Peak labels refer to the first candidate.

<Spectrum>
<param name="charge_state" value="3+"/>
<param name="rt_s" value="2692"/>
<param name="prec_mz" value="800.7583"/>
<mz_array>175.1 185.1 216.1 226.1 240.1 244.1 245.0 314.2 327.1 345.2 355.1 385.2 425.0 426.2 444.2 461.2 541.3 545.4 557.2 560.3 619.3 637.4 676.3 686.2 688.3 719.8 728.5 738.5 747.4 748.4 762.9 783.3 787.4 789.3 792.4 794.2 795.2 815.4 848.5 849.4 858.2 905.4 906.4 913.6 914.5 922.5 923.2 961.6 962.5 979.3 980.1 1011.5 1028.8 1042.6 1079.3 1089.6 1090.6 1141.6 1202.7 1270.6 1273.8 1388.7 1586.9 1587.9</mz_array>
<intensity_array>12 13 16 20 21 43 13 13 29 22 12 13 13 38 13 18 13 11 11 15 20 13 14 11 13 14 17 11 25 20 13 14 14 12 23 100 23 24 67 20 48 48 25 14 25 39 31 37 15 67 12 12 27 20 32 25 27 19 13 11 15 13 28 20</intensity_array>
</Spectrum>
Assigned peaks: 175.1 = y1, 619.3 = y5, 747.4 = y6, 848.5 = y7, 425.0 = y7++, 961.6 = y8, 1089.6 = y9, 545.4 = y9++, 1202.7 = y10, 1273.8 = y11, 637.4 = y11++, 1388.7 = y12, 1586.9 = y14, 794.2 = y14++, 858.2 = y15++, 922.5 = y16++, 979.3 = y17++, 1028.8 = y18++, 1079.3 = y19++, 762.9 = y20+++, 244.1 = b2, 345.2 = b3, 444.2 = b4, 557.2 = b5, 913.6 = y16-H2O++, 226.1 = b2-H2O, 327.1 = b3-H2O, 426.2 = b4-H2O, 1011.5 = b18-H2O++, 216.1 = a2, 849.4 = y7 M+1, 962.5 = y8 M+1, 1587.9 = y14 M+1
Interpretation: NETVIEKPTDALQITKEEVSR
Match confidence: firm, 99%
Modifications: none; Chemical formula: C102H174N28O38; Theoretical neutral mass: 2399.2544 Da; Precursor mass error: -0.5 ppm; Matched intensity: 61%; Precursor neutral mass: 2399.253 Da; Residues whose order the peaks leave open: P8-T9, E17-S20

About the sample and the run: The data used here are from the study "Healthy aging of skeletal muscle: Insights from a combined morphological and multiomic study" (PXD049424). The sample is from Homo sapiens. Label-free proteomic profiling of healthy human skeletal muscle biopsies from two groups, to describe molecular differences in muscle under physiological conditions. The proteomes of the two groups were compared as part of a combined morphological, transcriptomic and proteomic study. Experimental condition: material: skeletal muscle biopsy; clinical group: healthy (no neuromuscular disorder); extract: whole tissue protein lysate, tryptic digest. Proteolysis: trypsin. Tandem mass spectra were obtained on Orbitrap Fusion Lumos by means of HCD fragmentation. MS2 resolution: low (0.5 m/z tolerance).